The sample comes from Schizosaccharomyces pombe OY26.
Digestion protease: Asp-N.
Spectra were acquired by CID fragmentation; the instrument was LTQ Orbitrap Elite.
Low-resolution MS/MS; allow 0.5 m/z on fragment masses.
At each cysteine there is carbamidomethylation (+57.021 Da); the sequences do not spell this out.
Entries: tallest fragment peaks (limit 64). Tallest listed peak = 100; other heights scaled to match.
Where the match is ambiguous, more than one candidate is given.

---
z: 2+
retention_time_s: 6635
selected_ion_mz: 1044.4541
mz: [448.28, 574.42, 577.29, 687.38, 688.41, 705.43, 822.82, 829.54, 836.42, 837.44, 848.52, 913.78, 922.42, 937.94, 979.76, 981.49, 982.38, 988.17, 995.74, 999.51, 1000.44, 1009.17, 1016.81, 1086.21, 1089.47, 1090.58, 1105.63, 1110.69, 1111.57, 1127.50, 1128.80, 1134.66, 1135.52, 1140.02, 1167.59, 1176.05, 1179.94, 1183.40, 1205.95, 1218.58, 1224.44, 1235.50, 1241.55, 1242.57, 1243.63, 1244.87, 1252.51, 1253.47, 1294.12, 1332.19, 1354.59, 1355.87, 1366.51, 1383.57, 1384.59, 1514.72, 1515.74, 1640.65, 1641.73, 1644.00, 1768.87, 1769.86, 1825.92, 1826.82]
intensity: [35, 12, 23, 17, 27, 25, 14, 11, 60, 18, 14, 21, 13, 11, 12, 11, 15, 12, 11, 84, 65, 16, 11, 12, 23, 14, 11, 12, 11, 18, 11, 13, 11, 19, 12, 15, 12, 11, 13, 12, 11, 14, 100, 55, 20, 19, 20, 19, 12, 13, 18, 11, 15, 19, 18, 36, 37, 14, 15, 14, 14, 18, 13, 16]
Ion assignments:
mz,ion
448.28,y4
577.29,y5
705.43,y6
836.42,y7
999.51,y8
1127.50,y9
1241.55,y10
1354.59,y11
1514.72,y12
922.42,y15^2
1089.47,b9
1252.51,b10
1383.57,b11
1640.65,b13
1768.87,b14
687.38,y6-H2O
688.41,y6-NH3
981.49,y8-H2O
1235.50,b10-NH3
1366.51,b11-NH3
1825.92,b15 or y15-H2O
837.44,y7 13C
1000.44,y8 13C
1090.58,b9 13C
1242.57,y10 13C
1253.47,b10 13C
1384.59,b11 13C
1515.74,y12 13C
1641.73,b13 13C
1769.86,b14 13C
Sequence: DESLECINQYMQEKGPF
Confidence in the match: 99%
Molecular formula: C89H134N22O32S2
Error: -1.9 ppm
Cleavages seen: 11 of 16
Source protein: Dihydrofolate reductase (dfr1, P36591)
Residues: 89-105
Residues whose order the peaks leave open: D1-E2, S3-E5, G15-F17